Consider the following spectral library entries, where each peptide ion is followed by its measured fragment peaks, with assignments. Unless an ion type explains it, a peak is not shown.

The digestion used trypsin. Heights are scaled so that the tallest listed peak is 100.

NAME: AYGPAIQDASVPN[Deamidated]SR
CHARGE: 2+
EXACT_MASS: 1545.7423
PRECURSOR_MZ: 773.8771
Mass      I [%]     ion
127.086   9         int GP-CO
131.081   9         int AS-CO
136.076   32        immonium Y
141.102   8         int PA-CO
155.082   16        int GP
159.076   8         int AS
169.098   11        int PA
175.119   40        y1
207.113   11        a2
226.118   27        int GPA
258.145   13        int ASV
262.150   100       y2
377.181   9         y3
474.230   33        y4
660.330   12        y6
731.369   17        y7
846.398   21        y8
957.428   10        b10-NH3
974.459   29        b10
1087.540  11        y10
Confidence in the match: 0.99